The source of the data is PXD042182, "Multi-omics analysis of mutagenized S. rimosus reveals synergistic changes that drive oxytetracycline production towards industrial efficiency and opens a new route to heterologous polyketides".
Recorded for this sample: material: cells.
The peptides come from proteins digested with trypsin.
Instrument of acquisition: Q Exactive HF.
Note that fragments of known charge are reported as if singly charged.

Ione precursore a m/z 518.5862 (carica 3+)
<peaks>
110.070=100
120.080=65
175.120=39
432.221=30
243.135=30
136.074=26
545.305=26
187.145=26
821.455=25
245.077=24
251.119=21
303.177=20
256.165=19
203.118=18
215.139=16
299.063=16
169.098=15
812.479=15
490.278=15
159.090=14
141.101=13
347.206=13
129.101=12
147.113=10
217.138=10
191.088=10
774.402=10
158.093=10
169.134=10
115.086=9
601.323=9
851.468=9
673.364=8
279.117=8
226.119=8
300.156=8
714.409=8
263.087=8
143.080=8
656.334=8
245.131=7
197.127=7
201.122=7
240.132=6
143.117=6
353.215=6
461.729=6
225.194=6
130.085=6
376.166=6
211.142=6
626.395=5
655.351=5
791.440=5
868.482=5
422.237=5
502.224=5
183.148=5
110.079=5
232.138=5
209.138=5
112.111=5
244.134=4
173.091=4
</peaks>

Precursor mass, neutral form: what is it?
The calculation (m/z − 1.00728) × 3 returns 1552.737 Da.

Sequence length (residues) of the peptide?
The peptide is 14 residues long.

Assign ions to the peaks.
y1 +R (175.12); y2 +G (232.14); y3 +A (303.18); y4 +E (432.22); y5 +I (545.31); y6 +Q (673.36); y7 +T (774.40); b2 +FM (279.12); y1-NH3 (158.09); y6-H2O (655.35); y6-NH3 (656.33); a2 (251.12); int IAD (300.16); immonium F (120.08)

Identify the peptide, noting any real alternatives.
FMIADMATQIEAGR (prob. 0.99)

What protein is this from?
Acyl-CoA dehydrogenase (acdA1, A0ABY3YTN0), residues 290 to 303.

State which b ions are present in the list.
b2.

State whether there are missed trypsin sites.
Missed cleavages: none.